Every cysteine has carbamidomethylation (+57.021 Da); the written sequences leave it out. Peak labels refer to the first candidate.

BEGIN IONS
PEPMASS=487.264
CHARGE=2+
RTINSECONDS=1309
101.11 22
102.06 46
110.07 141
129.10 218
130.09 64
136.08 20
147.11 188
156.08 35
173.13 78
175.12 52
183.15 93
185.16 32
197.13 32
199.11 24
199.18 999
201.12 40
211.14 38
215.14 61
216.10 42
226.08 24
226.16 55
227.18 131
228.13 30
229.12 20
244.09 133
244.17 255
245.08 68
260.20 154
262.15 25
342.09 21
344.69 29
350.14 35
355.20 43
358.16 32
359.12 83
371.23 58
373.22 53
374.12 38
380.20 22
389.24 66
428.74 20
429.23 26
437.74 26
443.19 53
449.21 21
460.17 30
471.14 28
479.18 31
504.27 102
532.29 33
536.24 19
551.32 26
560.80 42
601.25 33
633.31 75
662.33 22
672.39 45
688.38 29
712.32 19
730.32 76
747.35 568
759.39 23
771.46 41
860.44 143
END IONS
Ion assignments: imm(K) (101.11), imm(E) (102.06), y1-H2O (129.10), y1-NH3 (130.09), y1 (147.11), a2 (199.18), internal NE-CO (216.10), internal NE-H2O (226.08), b2 (227.18), internal IN (228.13), internal NE (244.09), internal ED (245.08), y2 (260.20), internal DEL (358.16), internal NED (359.12), y3-H2O (371.23), internal EDE (374.12), y3 (389.24), y4 (504.27), y5 (633.31), y6 (747.35), y7 (860.44)
Match: LINEDELK 0.99
Mods: none
Explained intensity: 64%
Specificity: one end was not made by the enzyme

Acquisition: Proteins were subjected to digestion with trypsin. Run on Q Exactive HF, fragmented with HCD.